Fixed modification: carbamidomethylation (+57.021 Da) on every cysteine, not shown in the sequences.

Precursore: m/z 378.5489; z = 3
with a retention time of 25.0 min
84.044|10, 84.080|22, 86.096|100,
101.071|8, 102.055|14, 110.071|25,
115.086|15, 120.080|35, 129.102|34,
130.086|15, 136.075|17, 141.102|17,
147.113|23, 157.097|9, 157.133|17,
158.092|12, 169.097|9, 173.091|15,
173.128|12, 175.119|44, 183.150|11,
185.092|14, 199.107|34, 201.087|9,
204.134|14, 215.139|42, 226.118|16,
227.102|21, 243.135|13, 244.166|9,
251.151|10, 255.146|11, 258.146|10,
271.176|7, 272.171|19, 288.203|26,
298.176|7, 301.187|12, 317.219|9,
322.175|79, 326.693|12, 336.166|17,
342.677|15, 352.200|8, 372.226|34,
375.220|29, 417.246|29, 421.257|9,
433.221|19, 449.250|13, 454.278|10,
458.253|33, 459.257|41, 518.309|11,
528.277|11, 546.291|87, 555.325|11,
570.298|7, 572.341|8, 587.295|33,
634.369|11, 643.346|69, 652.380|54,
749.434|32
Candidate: LEAAPPTHIGK
Estimated confidence: 99%
Close rivals: none
Calculated mass: 1132.6241 Da | Cleavages seen: 8 of 10 | From protein: 26S proteasome regulatory subunit 4 homolog (TGME49_267080, S8G794) | Position in protein: 26-36 | Organism: Toxoplasma gondii
Peak identities:
Imm-L/I: 86.096
y6: 652.380
a2: 215.139
y1-H2O: 129.102
y7: 749.434
y7++: 375.220
Imm-H: 110.071
y1: 147.113
Imm-K-NH3: 84.080
internal PPTH: 433.221
internal PTH: 336.166
y1-NH3: 130.086
Imm-E: 102.055
y2: 204.134
internal PTHI: 449.250
b2: 243.135
y6++: 326.693
y5: 555.325
y6-H2O: 634.369
y4: 454.278
Imm-E-H2O: 84.044
y3: 317.219
internal THI: 352.200

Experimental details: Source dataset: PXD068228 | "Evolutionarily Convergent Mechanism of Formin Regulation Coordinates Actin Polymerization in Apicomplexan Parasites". Biological source: Toxoplasma gondii ME49. Protein digestion was performed with trypsin. Acquired on Orbitrap Eclipse.